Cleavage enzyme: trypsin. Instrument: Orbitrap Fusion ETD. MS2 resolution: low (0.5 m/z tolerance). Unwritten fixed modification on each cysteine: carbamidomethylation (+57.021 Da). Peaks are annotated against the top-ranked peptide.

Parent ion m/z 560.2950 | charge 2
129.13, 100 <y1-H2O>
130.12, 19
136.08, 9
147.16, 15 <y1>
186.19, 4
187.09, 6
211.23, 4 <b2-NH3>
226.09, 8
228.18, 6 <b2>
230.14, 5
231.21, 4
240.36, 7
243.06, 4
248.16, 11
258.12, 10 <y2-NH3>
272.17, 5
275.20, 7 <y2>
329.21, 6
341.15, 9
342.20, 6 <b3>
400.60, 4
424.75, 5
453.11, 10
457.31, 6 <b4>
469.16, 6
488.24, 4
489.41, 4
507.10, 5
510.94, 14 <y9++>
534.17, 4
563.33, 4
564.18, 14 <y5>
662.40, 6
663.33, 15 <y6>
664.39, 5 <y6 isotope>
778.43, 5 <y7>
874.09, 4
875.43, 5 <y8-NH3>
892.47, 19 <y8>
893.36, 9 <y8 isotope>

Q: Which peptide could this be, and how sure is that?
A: VKNDVSAMQK
Estimated probability: 99%
Not ruled out: none found

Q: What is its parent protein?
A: Peptidyl-dipeptidase Dcp (SAMN02927916_0312, A0ABY0L576, Flavobacterium anhuiense), residues 317 to 326 (other genes whose proteins hold it: 2).

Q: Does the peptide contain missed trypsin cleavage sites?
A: The number of missed sites is 1: after K2.

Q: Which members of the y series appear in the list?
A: y1, y2, y5, y6, y7, y8 and y9.